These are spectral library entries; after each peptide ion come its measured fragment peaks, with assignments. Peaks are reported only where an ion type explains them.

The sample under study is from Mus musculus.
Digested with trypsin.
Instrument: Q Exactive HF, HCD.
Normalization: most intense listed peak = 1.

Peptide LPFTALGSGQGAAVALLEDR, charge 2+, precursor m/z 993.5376
Masse 120.081 Int. 0.225 imm. F
Masse 175.119 Int. 0.277 y1
Masse 183.149 Int. 0.171 a2
Masse 211.144 Int. 0.244 b2
Masse 217.134 Int. 0.108 internal-PF-CO
Masse 245.128 Int. 0.141 internal-PF
Masse 290.146 Int. 0.150 y2
Masse 328.166 Int. 0.240 internal-PFT-H2O
Masse 346.176 Int. 0.241 internal-PFT
Masse 358.213 Int. 0.119 b3
Masse 417.213 Int. 0.298 internal-PFTA
Masse 419.189 Int. 0.125 y3
Masse 441.250 Int. 0.104 b4-H2O
Masse 459.260 Int. 0.139 b4
Masse 502.302 Int. 0.206 a5
Masse 512.287 Int. 0.206 b5-H2O
Masse 530.297 Int. 0.483 b5
Masse 532.272 Int. 0.202 y4
Masse 587.321 Int. 0.065 internal-PFTALG
Masse 615.386 Int. 0.205 a6
Masse 625.370 Int. 0.065 b6-H2O
Masse 643.381 Int. 0.175 b6
Masse 645.355 Int. 0.134 y5
Masse 716.393 Int. 0.288 y6
Masse 815.463 Int. 0.126 y7
Masse 886.500 Int. 0.173 y8
Masse 936.994 Int. 0.076 y19(2+)
Masse 957.537 Int. 0.098 y9
Masse 972.519 Int. 0.058 b10
Masse 984.533 Int. 0.107 p-H2O(2+)
Masse 1014.558 Int. 0.348 y10
Masse 1142.616 Int. 0.114 y11
Masse 1199.638 Int. 0.373 y12
Masse 1286.671 Int. 0.332 y13
Masse 1326.675 Int. 0.064 y14-NH3
Masse 1343.692 Int. 1.000 y14
Masse 1454.802 Int. 0.089 b16
Masse 1456.777 Int. 0.436 y15
Masse 1527.815 Int. 0.232 y16
Masse 1628.864 Int. 0.138 y17
Masse 1775.933 Int. 0.076 y18
Posterior probability: 99%

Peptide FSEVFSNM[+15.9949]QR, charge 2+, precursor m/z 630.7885
Masse 101.072 Int. 0.099 imm. Q
Masse 102.056 Int. 0.200 imm. E
Masse 120.081 Int. 1.000 imm. F
Masse 175.119 Int. 0.244 y1
Masse 189.087 Int. 0.054 internal-SE-CO
Masse 199.072 Int. 0.125 internal-SE-H2O
Masse 201.124 Int. 0.180 internal-EV-CO
Masse 207.113 Int. 0.382 a2
Masse 217.082 Int. 0.196 internal-SE
Masse 217.097 Int. 0.445 b2-H2O
Masse 229.119 Int. 0.098 internal-EV
Masse 235.108 Int. 0.329 b2
Masse 303.178 Int. 0.074 y2
Masse 316.151 Int. 0.154 internal-SEV
Masse 346.140 Int. 0.648 b3-H2O
Masse 364.150 Int. 0.352 b3
Masse 399.682 Int. 0.069 y6(2+)
Masse 435.225 Int. 0.123 a4
Masse 445.209 Int. 0.058 b4-H2O
Masse 450.213 Int. 0.063 y3
Masse 463.219 Int. 0.093 b4
Masse 500.259 Int. 0.061 y4-CH4SO
Masse 564.256 Int. 0.142 y4
Masse 587.291 Int. 0.300 y5-CH4SO
Masse 651.288 Int. 0.541 y5
Masse 734.359 Int. 0.614 y6-CH4SO
Masse 798.357 Int. 0.790 y6
Masse 833.428 Int. 0.220 y7-CH4SO
Masse 897.425 Int. 0.241 y7
Masse 962.470 Int. 0.149 y8-CH4SO
Masse 1026.469 Int. 0.126 y8
Masse 1049.501 Int. 0.081 y9-CH4SO
Masse 1113.500 Int. 0.090 y9
Posterior probability: 99%

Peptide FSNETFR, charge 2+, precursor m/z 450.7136
Masse 102.055 Int. 0.079 imm. E
Masse 120.081 Int. 1.000 imm. F
Masse 175.119 Int. 0.338 y1
Masse 207.113 Int. 0.199 a2
Masse 235.107 Int. 0.058 b2
Masse 322.188 Int. 0.061 y2
Masse 423.235 Int. 0.088 y3
Masse 552.278 Int. 0.103 y4
Masse 649.294 Int. 0.075 y5-NH3
Masse 666.320 Int. 0.317 y5
Masse 736.328 Int. 0.057 y6-NH3
Masse 753.352 Int. 0.420 y6
Posterior probability: 99%

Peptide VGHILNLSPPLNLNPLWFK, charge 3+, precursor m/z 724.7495
Masse 110.072 Int. 0.132 imm. H
Masse 120.081 Int. 0.212 imm. F
Masse 129.102 Int. 0.207 a2
Masse 130.086 Int. 0.105 y1-NH3
Masse 147.113 Int. 0.191 y1
Masse 157.097 Int. 0.088 b2
Masse 159.092 Int. 0.230 imm. W
Masse 183.149 Int. 0.091 internal-PL-CO
Masse 185.092 Int. 0.078 internal-SP
Masse 200.139 Int. 0.077 internal-LN-CO
Masse 211.144 Int. 0.097 internal-PL
Masse 228.134 Int. 0.119 internal-LN
Masse 294.156 Int. 0.247 b3
Masse 294.181 Int. 0.294 y2
Masse 308.197 Int. 0.092 internal-PPL
Masse 325.187 Int. 0.126 internal-PLN
Masse 379.246 Int. 0.066 a4
Masse 407.240 Int. 0.198 b4
Masse 422.240 Int. 0.151 internal-PPLN
Masse 466.272 Int. 0.110 b9(2+)
Masse 480.260 Int. 0.195 y3
Masse 520.324 Int. 0.146 b5
Masse 621.356 Int. 0.123 y10(2+)
Masse 634.367 Int. 0.205 b6
Masse 649.367 Int. 0.170 internal-PPLNLN
Masse 669.882 Int. 1.000 y11(2+)
Masse 690.397 Int. 0.369 y5
Masse 747.451 Int. 0.190 b7
Masse 804.440 Int. 0.172 y6
Masse 816.473 Int. 0.323 b8-H2O
Masse 834.484 Int. 0.407 b8
Masse 917.528 Int. 0.097 y7
Masse 1031.567 Int. 0.197 y8
Masse 1144.652 Int. 0.077 y9
Masse 1241.705 Int. 0.247 y10
Masse 1338.757 Int. 0.139 y11
Posterior probability: 99%

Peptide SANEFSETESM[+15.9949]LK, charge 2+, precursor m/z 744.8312
Masse 120.081 Int. 0.109 imm. F
Masse 129.103 Int. 0.062 y1-H2O
Masse 130.086 Int. 0.048 y1-NH3
Masse 131.082 Int. 0.259 a2
Masse 147.113 Int. 0.101 y1
Masse 159.077 Int. 0.286 b2
Masse 186.088 Int. 0.073 internal-AN
Masse 216.098 Int. 0.192 internal-NE-CO
Masse 226.082 Int. 0.211 internal-NE-H2O
Masse 244.093 Int. 0.578 internal-NE
Masse 260.197 Int. 0.076 y2
Masse 273.120 Int. 0.267 b3
Masse 315.130 Int. 0.046 internal-ANE
Masse 373.152 Int. 0.050 internal-NEF-H2O
Masse 374.167 Int. 0.108 a4
Masse 384.151 Int. 0.071 b4-H2O
Masse 385.135 Int. 0.137 b4-NH3
Masse 391.162 Int. 0.207 internal-NEF
Masse 402.162 Int. 0.328 b4
Masse 407.232 Int. 0.094 y3
Masse 430.267 Int. 0.105 y4-CH4SO
Masse 494.265 Int. 0.265 y4
Masse 521.237 Int. 0.048 a5
Masse 532.203 Int. 0.064 b5-NH3
Masse 549.232 Int. 0.077 b5
Masse 559.310 Int. 0.046 y5-CH4SO
Masse 623.307 Int. 0.186 y5
Masse 660.356 Int. 0.135 y6-CH4SO
Masse 724.355 Int. 0.375 y6
Masse 789.399 Int. 0.100 y7-CH4SO
Masse 835.385 Int. 0.060 y7-H2O
Masse 853.398 Int. 0.241 y7
Masse 876.432 Int. 0.486 y8-CH4SO
Masse 922.419 Int. 0.104 y8-H2O
Masse 940.430 Int. 1.000 y8
Masse 1023.500 Int. 0.374 y9-CH4SO
Masse 1069.489 Int. 0.078 y9-H2O
Masse 1087.499 Int. 0.632 y9
Masse 1152.543 Int. 0.103 y10-CH4SO
Masse 1198.529 Int. 0.049 y10-H2O
Masse 1216.540 Int. 0.139 y10
Posterior probability: 99%